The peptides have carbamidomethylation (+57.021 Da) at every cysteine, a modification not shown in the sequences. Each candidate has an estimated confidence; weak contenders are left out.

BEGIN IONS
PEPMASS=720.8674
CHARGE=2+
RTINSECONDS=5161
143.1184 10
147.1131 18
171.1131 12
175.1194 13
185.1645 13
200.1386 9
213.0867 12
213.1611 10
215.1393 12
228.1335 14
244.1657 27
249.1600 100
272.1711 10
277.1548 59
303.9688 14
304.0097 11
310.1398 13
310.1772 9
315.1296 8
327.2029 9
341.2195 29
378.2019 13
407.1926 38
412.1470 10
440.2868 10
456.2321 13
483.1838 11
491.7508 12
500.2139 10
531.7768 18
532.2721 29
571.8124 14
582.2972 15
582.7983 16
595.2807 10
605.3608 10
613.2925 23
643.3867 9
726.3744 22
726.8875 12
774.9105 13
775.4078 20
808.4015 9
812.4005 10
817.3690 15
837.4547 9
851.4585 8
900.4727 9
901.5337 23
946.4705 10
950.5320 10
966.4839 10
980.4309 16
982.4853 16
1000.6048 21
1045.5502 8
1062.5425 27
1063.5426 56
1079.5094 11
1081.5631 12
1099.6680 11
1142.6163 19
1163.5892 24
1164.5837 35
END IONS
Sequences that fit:
#1 YITPDELAN[Deamidated]LYK (high, 90%)
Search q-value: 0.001; Stretches of unproven order: Y1-I2, E6-L10
Marked peaks:
  147.1131 y1
  249.1600 a2
  277.1548 b2
  310.1772 y2
  378.2019 b3
  532.2721 y9^2
  582.7983 y10^2
  851.4585 y7
  966.4839 y8
  1063.5426 y9
  1164.5837 y10

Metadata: Sample origin: Bos taurus. The protease used was trypsin. The instrument was Q Exactive HF, and the fragmentation method was HCD.